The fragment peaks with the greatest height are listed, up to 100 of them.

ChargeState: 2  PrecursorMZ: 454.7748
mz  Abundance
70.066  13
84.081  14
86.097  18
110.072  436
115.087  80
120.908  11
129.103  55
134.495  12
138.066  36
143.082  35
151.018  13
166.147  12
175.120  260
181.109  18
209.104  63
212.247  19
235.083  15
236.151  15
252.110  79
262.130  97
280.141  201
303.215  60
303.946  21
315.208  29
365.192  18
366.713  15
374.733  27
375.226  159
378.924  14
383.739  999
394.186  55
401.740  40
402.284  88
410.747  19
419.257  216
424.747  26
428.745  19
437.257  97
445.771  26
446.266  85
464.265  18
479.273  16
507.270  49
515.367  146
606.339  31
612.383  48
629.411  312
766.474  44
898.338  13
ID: AAHNLVKR
Posterior probability: 99%
Error: -0.1 ppm
Protein's organism: Mus musculus
Measured neutral mass: 907.535 Da
Order taken from the database: none
Interpreted peaks: 84.081 imm K-NH3 | 86.097 imm L/I | 110.072 imm H | 115.087 a2 | 143.082 b2 | 175.120 y1 | 181.109 int(AH-CO) | 209.104 int(AH) | 252.110 int(HN) | 262.130 b3-H2O | 280.141 b3 | 303.215 y2 | 315.208 y5²⁺ | 365.192 int(HNL) | 375.226 y6-NH3²⁺ | 383.739 y6²⁺ | 394.186 b4 | 402.284 y3 | 410.747 y7-NH3²⁺ | 419.257 y7²⁺ | 445.771 precursor-H2O²⁺ | 446.266 precursor-NH3²⁺ | 464.265 int(HNLV) | 479.273 a5 | 507.270 b5 | 515.367 y4 | 606.339 b6 | 612.383 y5-NH3 | 629.411 y5 | 766.474 y6

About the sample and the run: The sample was sourced from Mus musculus. The study examines brain proteome changes in a creatine transporter (Slc6a8) knockout mouse model of creatine transporter deficiency and the effect of intranasal dodecyl creatine ester treatment. Label-free proteomics was done on cortex, hippocampus, cerebellum, brain stem and muscle from wild-type, vehicle-treated knockout and treated knockout mice (8 per group). This run set holds vehicle-treated knockout and wild-type mice. enzyme=trypsin. Setup: Q Exactive HF, HCD.